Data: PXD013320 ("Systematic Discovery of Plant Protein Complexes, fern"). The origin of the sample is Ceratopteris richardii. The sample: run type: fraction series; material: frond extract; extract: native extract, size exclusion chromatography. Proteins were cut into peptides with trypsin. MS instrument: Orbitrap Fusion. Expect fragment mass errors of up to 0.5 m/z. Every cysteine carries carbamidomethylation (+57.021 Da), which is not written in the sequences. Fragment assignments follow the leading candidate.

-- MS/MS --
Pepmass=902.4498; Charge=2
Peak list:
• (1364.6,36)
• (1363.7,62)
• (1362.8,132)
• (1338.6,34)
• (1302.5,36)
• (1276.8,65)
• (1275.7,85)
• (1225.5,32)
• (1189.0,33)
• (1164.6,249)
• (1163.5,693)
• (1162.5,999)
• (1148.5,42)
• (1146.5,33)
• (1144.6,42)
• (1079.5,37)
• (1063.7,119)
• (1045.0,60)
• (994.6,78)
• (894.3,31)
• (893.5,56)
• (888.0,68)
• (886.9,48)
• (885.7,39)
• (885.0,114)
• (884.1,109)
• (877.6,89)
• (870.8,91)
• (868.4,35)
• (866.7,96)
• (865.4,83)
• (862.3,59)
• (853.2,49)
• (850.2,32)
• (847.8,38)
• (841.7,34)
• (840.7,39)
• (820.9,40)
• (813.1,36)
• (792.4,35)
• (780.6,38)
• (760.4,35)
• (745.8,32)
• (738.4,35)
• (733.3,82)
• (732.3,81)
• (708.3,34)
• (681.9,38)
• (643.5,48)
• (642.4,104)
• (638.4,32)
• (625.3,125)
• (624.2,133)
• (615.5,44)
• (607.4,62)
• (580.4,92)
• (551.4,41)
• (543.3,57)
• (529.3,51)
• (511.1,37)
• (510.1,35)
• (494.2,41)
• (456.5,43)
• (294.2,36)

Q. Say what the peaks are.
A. 294.2 (y2), 529.3 (b5), 580.4 (y5), 638.4 (y12^2+), 642.4 (b6), 643.5 (b6 isotope), 681.9 (y13^2+), 708.3 (y6), 893.5 (p-H2O^2+), 994.6 (y9), 1144.6 (y11-H2O), 1162.5 (y11), 1163.5 (y11 isotope), 1275.7 (y12), 1276.8 (y12 isotope), 1338.6 (b13), 1362.8 (y13), 1363.7 (y13 isotope)

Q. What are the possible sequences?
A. VNDLSLPASQAQNTAM(ox)K
Confidence: secure, 99%

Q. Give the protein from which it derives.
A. Ribonuclease (KP509_26G032900, A0A8T2RM75), residues 563 to 579.

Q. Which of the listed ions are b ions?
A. b5, b6 and b13.

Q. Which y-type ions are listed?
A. y2, y5, y6, y9, y11, y12 and y13.

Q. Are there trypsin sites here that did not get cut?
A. It has none.